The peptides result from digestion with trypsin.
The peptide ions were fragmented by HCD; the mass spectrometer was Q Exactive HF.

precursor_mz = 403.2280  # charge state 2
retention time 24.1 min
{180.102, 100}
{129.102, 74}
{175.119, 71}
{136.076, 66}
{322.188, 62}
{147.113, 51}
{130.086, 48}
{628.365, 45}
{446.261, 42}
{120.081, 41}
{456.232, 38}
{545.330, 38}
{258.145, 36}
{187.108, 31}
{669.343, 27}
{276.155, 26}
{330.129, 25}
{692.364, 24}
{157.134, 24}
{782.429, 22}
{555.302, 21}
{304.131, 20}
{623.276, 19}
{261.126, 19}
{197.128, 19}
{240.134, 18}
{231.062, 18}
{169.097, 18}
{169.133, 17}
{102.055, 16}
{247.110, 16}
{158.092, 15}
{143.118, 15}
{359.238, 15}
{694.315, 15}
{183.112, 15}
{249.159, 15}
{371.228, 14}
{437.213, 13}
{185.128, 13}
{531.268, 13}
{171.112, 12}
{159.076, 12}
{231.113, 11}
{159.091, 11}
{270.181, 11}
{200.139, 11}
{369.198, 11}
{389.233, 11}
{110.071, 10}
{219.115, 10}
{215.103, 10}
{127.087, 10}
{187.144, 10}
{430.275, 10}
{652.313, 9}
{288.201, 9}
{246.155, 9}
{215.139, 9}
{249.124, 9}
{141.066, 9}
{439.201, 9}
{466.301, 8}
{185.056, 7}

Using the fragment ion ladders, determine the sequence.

The precursor m/z of 403.2280 at charge 2+ translates to a neutral mass of 804.441 Da.

Series: y; read from: C-terminus; start: water plus a proton (19.018):
y1 147.113: +128.095 = K
y2 276.155: +129.042 = E
y4 446.261: +170.106 = maybe A + V, or G + L/I; order not shown
y5 545.330: +99.069 = V
y6 692.364: +147.034 = M(+15.99)
From the last y ion to the whole peptide (MH+): 113.08 = L/I

What the steps support is LM(+15.99)V(170.106 Da)EK; they leave the rest open. Read L as L or I.

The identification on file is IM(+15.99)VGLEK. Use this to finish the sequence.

170.106: GL, 170.106 by calculation
Calculated mass 804.442 Da; observed 804.441 Da.

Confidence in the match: secure, 99%
Peak identities:
- imm E, 102.06
- y1-H2O, 129.10
- y1-NH3, 130.09
- y1, 147.11
- b2-CH4SO, 197.13
- y2-H2O, 258.15
- b2, 261.13
- int. VGL, 270.18
- y2, 276.16
- int. M(+15.99)VG, 304.13
- y3-H2O, 371.23
- y4, 446.26
- b5-CH4SO, 466.30
- y5, 545.33
- y6-CH4SO, 628.37
- y6, 692.36
Further peaks fit a co-eluting peptide: VDDVLNVSGHR [z=3] - y1 175.12, b2 215.10, b3 330.13, y3 369.20, y4 456.23, y5 555.30, y6 669.34, y7 782.43